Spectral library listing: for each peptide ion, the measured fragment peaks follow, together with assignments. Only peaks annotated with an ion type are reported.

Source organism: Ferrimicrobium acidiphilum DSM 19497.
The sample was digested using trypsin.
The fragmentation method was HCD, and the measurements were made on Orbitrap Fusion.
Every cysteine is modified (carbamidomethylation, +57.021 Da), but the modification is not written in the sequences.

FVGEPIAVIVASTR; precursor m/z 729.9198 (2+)
219.149 -> 22 "a2"
247.144 -> 15 "b2"
304.165 -> 6 "b3"
381.248 -> 3 "internal-PIAV"
405.214 -> 9 "a4"
433.207 -> 12 "b4"
513.819 -> 14 "y10++"
533.303 -> 5 "y5"
646.388 -> 14 "y6"
745.461 -> 10 "y7"
816.490 -> 17 "y8"
929.582 -> 5 "y9"
1026.632 -> 100 "y10"
1212.694 -> 35 "y12"
Probability correct: 99%

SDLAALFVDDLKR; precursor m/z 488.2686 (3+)
143.081 -> 6 "internal-AA"
157.133 -> 25 "internal-LA-CO"
175.071 -> 21 "a2"
175.119 -> 10 "y1"
185.128 -> 22 "internal-LA"
203.066 -> 25 "b2"
233.165 -> 11 "internal-LF-CO"
256.166 -> 32 "internal-LAA"
261.162 -> 6 "internal-LF"
316.151 -> 18 "b3"
332.198 -> 8 "internal-ALF"
373.213 -> 11 "y6++"
403.233 -> 7 "internal-AALF"
416.298 -> 8 "y3"
446.749 -> 45 "y7++"
503.292 -> 36 "y8++"
531.323 -> 14 "y4"
538.811 -> 53 "y9++"
574.329 -> 49 "y10++"
630.870 -> 32 "y11++"
646.354 -> 57 "y5"
745.422 -> 89 "y6"
892.492 -> 100 "y7"
1005.577 -> 22 "y8"
1076.613 -> 17 "y9"
Probability correct: 99%

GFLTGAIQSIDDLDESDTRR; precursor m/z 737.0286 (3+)
177.102 -> 14 "a2"
205.097 -> 14 "b2"
215.139 -> 4 "internal-LT"
318.179 -> 5 "b3"
432.267 -> 4 "y3"
529.280 -> 5 "b6-H2O"
553.755 -> 4 "y9++"
711.329 -> 21 "y12++"
731.025 -> 16 "precursor-H2O+++"
763.362 -> 6 "y6"
766.359 -> 7 "y13-H2O++"
766.845 -> 13 "y13-NH3++"
775.356 -> 20 "y13++"
831.901 -> 36 "y14++"
867.420 -> 26 "y15++"
895.928 -> 91 "y16++"
946.452 -> 100 "y17++"
991.487 -> 6 "y8"
993.991 -> 5 "y18-H2O++"
1002.994 -> 28 "y18++"
Probability correct: 99%